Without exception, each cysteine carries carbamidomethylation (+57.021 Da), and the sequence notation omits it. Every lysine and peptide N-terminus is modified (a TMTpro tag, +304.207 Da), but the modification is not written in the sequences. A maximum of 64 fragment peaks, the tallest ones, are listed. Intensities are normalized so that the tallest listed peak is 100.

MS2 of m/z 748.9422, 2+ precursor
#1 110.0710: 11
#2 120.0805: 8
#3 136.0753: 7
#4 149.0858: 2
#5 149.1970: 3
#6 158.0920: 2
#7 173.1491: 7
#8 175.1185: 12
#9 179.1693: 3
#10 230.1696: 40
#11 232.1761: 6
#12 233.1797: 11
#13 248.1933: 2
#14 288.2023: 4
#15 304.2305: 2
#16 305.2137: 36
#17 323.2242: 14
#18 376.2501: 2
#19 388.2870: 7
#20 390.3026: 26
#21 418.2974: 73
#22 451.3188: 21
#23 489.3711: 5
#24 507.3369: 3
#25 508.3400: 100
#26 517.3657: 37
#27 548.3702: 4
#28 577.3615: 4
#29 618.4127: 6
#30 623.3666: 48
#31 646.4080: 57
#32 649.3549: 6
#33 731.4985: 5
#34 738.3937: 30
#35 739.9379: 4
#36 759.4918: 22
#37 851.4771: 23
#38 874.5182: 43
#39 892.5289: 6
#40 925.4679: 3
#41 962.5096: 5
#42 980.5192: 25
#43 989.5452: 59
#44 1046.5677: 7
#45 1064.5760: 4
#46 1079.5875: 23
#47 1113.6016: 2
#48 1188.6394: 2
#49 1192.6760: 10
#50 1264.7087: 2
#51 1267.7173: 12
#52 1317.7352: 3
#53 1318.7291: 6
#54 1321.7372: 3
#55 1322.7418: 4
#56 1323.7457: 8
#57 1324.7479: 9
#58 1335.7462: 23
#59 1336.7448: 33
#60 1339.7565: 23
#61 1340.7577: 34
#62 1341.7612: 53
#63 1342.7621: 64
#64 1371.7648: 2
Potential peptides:
1. IYHRDGK (0.80)
2. other (0.20)
Measured neutral mass: 1495.870 Da
Ions assigned: 451.3188 y1; 508.3400 y2; 623.3666 y3; 1079.5875 y6; 418.2974 b1; 874.5182 b4; 989.5452 b5; 1046.5677 b6; 390.3026 a1; 739.9379 parent-18(2+); 110.0710 H immonium; 136.0753 Y immonium; 305.2137 whole tag

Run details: Sample organism: Homo sapiens. The digesting enzyme was trypsin. Peptides were fragmented with HCD and the spectra were recorded on Orbitrap Exploris 480.